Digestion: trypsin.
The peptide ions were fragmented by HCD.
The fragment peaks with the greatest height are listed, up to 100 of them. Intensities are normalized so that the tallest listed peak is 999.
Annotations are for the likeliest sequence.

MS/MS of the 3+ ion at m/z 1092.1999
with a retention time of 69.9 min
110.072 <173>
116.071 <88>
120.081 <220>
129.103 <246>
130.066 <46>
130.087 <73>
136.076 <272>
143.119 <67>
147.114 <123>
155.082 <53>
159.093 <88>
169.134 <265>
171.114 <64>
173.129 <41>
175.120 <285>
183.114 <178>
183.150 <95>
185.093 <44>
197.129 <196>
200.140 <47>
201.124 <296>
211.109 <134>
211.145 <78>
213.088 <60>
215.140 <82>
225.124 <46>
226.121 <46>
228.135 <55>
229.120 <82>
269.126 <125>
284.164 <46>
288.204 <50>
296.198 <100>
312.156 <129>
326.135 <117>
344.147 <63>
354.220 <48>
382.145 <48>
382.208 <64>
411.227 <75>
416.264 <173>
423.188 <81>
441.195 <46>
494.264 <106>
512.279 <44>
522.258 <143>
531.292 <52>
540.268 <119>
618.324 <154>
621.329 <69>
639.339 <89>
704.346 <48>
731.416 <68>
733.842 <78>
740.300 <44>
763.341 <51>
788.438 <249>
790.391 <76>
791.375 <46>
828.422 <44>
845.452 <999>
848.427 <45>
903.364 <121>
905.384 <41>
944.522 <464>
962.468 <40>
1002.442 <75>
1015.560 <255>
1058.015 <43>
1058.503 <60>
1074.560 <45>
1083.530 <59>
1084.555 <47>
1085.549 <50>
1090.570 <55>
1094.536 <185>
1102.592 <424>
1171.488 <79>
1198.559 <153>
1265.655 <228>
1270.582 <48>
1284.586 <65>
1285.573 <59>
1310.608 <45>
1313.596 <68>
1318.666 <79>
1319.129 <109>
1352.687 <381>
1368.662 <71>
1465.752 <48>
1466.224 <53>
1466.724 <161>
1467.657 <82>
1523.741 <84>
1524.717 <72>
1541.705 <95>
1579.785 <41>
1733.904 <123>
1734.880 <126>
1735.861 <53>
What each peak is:
175.120,y1
288.204,y2
416.264,y3
531.292,y4
618.324,y5
731.416,y6
788.438,y7
845.452,y8
944.522,y9
1015.560,y10
1102.592,y11
1265.655,y12
1352.687,y13
1733.904,y17
1058.015,y20++
1466.224,y27++
1523.741,y28++
229.120,b2
344.147,b3
540.268,b5
639.339,b6
1541.705,b13
828.422,y8-NH3
211.109,b2-H2O
326.135,b3-H2O
423.188,b4-H2O
522.258,b5-H2O
621.329,b6-H2O
201.124,a2
143.119,int. AV-CO
155.082,int. PG
169.134,int. PV-CO
171.114,int. AV
185.093,int. DP-CO
197.129,int. PV
200.140,int. NI-CO
213.088,int. DP
228.135,int. NI
269.126,int. PGN
296.198,int. PVV
312.156,int. VDP
382.208,int. PGNI
411.227,int. VDPV
704.346,int. PVVYNM
110.072,immonium H
136.076,immonium Y
1466.724,y27++ iso1
Peptide matches:
#1 EVDPVVYNMLHEDPGNISYSAVGGLSDQIR: 99%
Calculated mass: 3273.5612 Da
Neutral mass: 3273.578 Da